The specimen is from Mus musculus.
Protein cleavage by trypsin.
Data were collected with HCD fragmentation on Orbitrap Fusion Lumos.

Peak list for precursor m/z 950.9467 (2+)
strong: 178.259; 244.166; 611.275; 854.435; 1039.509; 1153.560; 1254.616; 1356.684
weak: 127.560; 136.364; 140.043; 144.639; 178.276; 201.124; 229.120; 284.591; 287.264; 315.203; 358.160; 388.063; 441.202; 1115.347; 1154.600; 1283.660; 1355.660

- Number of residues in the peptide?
  Residues: 18.

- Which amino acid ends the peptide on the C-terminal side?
  Lysine, K.

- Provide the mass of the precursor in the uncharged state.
  The value is 1899.879 Da, the product of (m/z − 1.00728) and 2.

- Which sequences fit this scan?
  EVETSTTNGQPDQQAAPK
Confidence in the match: 0.99

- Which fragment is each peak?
  201.124 [a2+], 229.120 [b2+], 244.166 [y2+], 315.203 [y3+], 358.160 [b3+], 441.202 [b4-H2O+], 611.275 [internal PDQQAA], 854.435 [y8+], 1039.509 [y10+], 1153.560 [y11+], 1254.616 [y12+], 1355.660 [y13+]

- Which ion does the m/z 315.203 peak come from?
  m/z 315.203 is labelled y3+, which refers to the last 3 residues (APK), charge 1+.

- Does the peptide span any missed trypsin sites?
  Missed cleavages: none.